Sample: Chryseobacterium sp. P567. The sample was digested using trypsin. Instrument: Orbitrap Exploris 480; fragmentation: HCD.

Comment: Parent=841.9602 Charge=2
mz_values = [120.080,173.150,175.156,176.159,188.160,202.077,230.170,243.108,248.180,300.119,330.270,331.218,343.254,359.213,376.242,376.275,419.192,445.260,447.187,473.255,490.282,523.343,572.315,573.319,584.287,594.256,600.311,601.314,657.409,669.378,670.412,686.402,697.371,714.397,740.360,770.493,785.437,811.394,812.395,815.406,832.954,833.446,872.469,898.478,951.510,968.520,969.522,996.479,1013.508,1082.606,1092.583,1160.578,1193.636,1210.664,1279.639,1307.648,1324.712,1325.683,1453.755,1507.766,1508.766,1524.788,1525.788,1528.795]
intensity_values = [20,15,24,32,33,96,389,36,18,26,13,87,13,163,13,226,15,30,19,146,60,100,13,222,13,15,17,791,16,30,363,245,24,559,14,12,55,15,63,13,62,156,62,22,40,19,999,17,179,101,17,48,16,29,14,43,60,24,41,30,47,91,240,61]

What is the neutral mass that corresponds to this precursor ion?
The m/z less the proton mass (1.00728), all multiplied by 2, is 1681.906 Da.

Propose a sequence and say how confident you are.
(tmt)-ENQIPSDFFK(tmt)
Conf.: 99%

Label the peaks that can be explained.
imm F 120.080
tag ion 230.170
int(NQ) 243.108
int(PSD) 300.119
a1 331.218
b1 359.213
y1 376.275
a2 445.260
int(PSDF) 447.187
b2 473.255
y2 523.343
a3 573.319
b3-NH3 584.287
int(PSDFF) 594.256
b3 601.314
y3 670.412
a4 686.402
b4-NH3 697.371
b4 714.397
y4 785.437
precursor-H2O 2+ 832.954
precursor-NH3 2+ 833.446
y5 872.469
b6 898.478
y6-H2O 951.510
y6 969.522
b7-NH3 996.479
b7 1013.508
y7 1082.606
b8 1160.578
y8-NH3 1193.636
y8 1210.664
b9 1307.648
y9 1324.712

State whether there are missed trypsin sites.
No missed cleavages.

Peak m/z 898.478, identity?
m/z 898.478 is due to b6, that is, the first 6 residues (ENQIPS), charge 1+.